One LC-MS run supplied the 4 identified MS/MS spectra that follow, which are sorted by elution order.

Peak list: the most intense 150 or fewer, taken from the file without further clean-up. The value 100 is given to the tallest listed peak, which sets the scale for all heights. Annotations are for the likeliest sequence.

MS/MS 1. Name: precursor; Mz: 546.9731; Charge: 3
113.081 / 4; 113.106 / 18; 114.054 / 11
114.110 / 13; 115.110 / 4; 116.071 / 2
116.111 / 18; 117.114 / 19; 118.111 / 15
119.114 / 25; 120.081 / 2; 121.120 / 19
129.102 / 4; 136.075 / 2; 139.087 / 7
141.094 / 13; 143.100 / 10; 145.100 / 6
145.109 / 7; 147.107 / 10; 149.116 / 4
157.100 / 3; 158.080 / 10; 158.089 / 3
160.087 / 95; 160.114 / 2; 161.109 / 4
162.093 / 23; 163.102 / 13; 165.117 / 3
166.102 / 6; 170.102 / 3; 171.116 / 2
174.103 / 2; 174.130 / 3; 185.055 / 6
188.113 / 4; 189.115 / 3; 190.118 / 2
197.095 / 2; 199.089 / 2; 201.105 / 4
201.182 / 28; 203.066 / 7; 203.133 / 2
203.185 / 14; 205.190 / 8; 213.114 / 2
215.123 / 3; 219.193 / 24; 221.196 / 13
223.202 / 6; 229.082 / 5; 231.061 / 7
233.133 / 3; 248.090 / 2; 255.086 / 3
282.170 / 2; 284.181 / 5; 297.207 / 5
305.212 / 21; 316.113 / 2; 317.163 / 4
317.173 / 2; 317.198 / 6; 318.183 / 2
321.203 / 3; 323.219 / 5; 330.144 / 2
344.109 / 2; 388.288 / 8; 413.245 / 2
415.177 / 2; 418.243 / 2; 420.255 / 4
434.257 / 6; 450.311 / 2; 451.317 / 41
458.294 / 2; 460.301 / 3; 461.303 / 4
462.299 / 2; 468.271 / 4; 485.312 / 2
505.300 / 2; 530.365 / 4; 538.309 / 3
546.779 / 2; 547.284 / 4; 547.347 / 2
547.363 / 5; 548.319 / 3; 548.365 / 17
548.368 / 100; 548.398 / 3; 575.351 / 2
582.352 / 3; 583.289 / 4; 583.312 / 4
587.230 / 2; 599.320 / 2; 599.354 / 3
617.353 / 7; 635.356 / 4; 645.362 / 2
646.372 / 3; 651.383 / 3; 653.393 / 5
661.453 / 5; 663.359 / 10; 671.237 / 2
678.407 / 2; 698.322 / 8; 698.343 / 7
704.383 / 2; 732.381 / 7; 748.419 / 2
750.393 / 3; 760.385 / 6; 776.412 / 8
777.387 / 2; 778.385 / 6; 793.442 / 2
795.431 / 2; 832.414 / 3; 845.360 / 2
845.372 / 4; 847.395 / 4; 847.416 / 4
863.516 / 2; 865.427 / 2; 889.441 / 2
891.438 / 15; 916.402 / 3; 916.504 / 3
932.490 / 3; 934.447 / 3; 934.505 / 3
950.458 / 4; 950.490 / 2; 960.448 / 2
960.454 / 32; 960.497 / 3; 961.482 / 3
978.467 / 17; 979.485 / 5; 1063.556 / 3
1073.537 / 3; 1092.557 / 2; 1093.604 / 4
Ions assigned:
y1	451.32
y3	661.45
y5	863.52
b2	229.08
b3	344.11
b4	776.41
b5	891.44
b6	978.47
b6-H2O	960.45
b7-H2O	1073.54
a3	316.11
tag ion	305.21
reporter ion	113.11
reporter ion	114.11
reporter ion	115.11
reporter ion	116.11
reporter ion	117.11
reporter ion	118.11
reporter ion	119.11
reporter ion	121.12
Suggested sequence: [+42.0106]-ADDK[+304.2054]DSLPK[+304.2054]
How sure: firm
Error: -6.8 ppm
Explained intensity: 26%
Protein match: Predicted gene, 58354 (Gm58354, A0AAQ4VMW9)

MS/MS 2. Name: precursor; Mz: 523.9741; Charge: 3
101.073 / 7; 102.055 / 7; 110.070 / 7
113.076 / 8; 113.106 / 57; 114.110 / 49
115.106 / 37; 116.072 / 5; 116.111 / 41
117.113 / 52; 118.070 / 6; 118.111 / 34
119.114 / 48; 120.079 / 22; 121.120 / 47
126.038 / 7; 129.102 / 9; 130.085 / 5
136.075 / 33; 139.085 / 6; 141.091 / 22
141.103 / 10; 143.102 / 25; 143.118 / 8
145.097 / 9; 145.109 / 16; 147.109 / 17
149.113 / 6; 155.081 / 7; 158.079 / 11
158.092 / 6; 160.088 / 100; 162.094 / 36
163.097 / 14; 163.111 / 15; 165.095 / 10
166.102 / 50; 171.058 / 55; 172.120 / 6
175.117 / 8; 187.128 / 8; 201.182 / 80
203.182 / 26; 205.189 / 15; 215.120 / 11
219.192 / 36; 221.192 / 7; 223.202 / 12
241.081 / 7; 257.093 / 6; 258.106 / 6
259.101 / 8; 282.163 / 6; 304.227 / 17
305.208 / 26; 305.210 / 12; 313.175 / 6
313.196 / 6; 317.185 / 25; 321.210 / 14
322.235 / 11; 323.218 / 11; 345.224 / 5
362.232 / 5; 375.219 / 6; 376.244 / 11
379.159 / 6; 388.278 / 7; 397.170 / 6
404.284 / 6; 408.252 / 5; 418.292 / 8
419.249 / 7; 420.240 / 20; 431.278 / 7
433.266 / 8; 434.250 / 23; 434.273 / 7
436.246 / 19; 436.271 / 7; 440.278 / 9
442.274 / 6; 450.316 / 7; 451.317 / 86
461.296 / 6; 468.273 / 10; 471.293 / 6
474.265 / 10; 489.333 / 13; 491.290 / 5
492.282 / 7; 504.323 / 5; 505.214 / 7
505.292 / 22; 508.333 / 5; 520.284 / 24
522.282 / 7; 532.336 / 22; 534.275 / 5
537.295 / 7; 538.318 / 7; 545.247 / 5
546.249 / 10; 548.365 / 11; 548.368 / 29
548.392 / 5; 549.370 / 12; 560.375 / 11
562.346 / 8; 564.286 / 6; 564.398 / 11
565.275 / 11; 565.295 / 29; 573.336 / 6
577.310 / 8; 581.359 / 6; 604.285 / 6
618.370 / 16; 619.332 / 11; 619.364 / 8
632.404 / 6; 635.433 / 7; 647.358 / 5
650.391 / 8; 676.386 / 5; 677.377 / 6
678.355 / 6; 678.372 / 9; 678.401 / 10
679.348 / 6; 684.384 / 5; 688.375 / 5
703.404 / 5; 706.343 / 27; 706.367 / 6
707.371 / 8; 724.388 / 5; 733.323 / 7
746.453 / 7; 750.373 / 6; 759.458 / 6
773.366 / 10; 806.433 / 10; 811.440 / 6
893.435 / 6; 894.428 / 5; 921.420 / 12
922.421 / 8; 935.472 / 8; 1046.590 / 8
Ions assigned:
y1	451.32
y2	564.40
y3	635.43
b1	436.25
b2	565.30
b3	678.37
b4	806.43
b5	935.47
a1	408.25
a2	537.30
immonium E	102.06
tag ion	305.21
reporter ion	113.11
reporter ion	114.11
reporter ion	115.11
reporter ion	116.11
reporter ion	117.11
reporter ion	118.11
reporter ion	119.11
reporter ion	121.12
Suggested sequence: [+304.2054]-MEIQEAIK[+304.2054]
How sure: good
Error: -3.4 ppm
Explained intensity: 27%
Protein match: SWI/SNF-related matrix-associated actin-dependent regulator of chromatin subfamily D member 2 (Smarcd2, Q99JR8)

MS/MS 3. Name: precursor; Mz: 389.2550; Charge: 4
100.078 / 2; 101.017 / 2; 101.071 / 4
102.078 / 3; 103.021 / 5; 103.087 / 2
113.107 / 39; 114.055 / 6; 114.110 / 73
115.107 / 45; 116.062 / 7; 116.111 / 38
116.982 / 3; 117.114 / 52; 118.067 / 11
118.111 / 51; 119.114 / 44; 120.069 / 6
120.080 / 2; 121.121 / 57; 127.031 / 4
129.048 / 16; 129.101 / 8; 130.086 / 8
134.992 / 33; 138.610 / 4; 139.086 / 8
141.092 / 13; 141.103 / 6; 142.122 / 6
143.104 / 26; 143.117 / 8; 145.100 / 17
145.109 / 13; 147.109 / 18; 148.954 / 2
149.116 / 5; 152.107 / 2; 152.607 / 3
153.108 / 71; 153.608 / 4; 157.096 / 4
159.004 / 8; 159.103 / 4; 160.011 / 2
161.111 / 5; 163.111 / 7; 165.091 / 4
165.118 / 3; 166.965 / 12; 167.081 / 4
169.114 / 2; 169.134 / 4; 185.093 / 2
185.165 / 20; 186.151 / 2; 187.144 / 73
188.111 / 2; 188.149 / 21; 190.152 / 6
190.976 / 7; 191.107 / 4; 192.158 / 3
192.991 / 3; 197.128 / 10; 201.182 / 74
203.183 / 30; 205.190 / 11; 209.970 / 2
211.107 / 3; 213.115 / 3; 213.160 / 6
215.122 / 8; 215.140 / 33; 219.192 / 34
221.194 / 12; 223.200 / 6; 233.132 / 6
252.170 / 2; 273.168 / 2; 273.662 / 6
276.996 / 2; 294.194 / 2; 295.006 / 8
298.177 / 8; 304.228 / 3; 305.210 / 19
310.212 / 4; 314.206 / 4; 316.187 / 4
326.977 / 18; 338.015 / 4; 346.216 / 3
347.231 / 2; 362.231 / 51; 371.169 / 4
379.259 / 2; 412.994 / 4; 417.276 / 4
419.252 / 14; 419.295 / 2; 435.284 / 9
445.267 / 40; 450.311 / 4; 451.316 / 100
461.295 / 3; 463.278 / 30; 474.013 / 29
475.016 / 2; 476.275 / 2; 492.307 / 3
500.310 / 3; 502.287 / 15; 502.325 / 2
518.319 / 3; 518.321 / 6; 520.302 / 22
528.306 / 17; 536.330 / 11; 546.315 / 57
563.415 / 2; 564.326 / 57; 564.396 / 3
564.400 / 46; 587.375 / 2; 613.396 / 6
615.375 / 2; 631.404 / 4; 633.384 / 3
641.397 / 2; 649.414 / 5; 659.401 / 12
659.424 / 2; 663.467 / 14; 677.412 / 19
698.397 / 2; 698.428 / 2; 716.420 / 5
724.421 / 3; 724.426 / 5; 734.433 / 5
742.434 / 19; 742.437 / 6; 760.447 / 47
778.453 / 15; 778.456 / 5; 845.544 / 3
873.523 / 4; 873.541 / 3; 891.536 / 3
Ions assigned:
y1	451.32
y2	564.40
y3	663.47
b1	362.23
b2	463.28
b3	564.33
b4	677.41
b5	778.46
b6	891.54
b2-H2O	445.27
b3-H2O	546.32
b4-H2O	659.40
b5-H2O	760.45
b6-H2O	873.52
a2	435.28
a3	536.33
a4	649.41
internal TLV	314.21
internal TTI	316.19
tag ion	305.21
reporter ion	113.11
reporter ion	114.11
reporter ion	115.11
reporter ion	116.11
reporter ion	117.11
reporter ion	118.11
reporter ion	119.11
reporter ion	121.12
Suggested sequence: [+304.2054]-GTTITLVLK[+304.2054]
How sure: firm
Error: -6.7 ppm
Explained intensity: 47%
Protein match: Endoplasmin (Hsp90b1, P08113)

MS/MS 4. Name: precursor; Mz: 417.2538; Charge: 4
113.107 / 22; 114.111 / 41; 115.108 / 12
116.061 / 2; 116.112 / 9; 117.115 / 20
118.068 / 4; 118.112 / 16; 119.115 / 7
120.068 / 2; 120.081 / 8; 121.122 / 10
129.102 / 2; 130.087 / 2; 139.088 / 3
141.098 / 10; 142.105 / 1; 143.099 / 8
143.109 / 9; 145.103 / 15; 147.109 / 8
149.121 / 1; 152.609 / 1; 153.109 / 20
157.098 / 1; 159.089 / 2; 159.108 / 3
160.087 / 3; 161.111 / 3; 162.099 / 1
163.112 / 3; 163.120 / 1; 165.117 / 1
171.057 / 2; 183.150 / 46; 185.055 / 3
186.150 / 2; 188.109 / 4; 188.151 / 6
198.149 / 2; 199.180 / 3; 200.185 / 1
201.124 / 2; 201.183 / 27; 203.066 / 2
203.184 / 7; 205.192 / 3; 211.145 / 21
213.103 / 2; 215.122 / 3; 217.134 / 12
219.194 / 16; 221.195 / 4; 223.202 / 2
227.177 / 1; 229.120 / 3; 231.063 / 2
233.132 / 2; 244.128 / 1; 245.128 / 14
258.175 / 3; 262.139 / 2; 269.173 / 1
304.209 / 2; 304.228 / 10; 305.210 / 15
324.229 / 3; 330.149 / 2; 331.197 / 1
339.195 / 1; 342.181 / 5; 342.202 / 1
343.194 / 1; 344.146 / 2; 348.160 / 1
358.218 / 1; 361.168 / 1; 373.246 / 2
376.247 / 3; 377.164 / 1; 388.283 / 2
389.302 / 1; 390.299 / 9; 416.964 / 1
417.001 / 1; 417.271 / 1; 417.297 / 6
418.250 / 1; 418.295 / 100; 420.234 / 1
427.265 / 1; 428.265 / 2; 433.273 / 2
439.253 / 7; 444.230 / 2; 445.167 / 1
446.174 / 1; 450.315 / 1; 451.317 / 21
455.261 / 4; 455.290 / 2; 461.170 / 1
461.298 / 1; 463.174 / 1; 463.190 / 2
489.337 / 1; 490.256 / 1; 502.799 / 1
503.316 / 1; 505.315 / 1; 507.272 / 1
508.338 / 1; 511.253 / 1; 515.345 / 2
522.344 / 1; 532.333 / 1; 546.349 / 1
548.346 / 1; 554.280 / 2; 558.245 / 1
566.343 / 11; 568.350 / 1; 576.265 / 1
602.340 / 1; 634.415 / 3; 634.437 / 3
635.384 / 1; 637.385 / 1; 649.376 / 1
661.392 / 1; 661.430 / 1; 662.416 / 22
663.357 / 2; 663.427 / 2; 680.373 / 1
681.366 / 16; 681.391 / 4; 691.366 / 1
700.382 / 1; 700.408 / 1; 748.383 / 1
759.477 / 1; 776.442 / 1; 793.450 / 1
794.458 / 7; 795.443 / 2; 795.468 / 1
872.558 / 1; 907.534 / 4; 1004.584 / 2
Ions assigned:
y1	451.32
y2	566.34
y3	681.37
y4	794.46
y5	907.53
y6	1004.58
y6^2	502.80
b2	515.35
b3	662.42
b4	759.48
b5	872.56
y3-H2O	663.36
y4-H2O	776.44
a1	390.30
a3	634.42
internal PFP	342.18
internal IID	342.20
internal IDD	344.15
internal PIID	439.25
internal PFPI	455.26
internal PIIDD	554.28
internal PFPII	568.35
tag ion	305.21
reporter ion	113.11
reporter ion	114.11
reporter ion	115.11
reporter ion	116.11
reporter ion	117.12
reporter ion	118.11
reporter ion	119.12
reporter ion	121.12
y4 13C	795.47
Suggested sequence: [+304.2054]-LPFPIIDDK[+304.2054]
How sure: firm
Error: -6.1 ppm
Explained intensity: 36%

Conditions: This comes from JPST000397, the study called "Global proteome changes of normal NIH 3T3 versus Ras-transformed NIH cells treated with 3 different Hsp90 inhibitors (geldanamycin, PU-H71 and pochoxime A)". Sample species: Mus musculus. Conditions of this sample: material: cultured fibroblast cells; time: 24 h treatment; medium: DMEM with 10% fetal bovine serum; mixed in run: normal NIH-3T3 and Ras-transformed NIH-3T3 cells treated with vehicle (DMSO), geldanamycin, PU-H71 or pochoxime A. Proteins were proteolysed with trypsin. Recorded on TripleTOF 5600.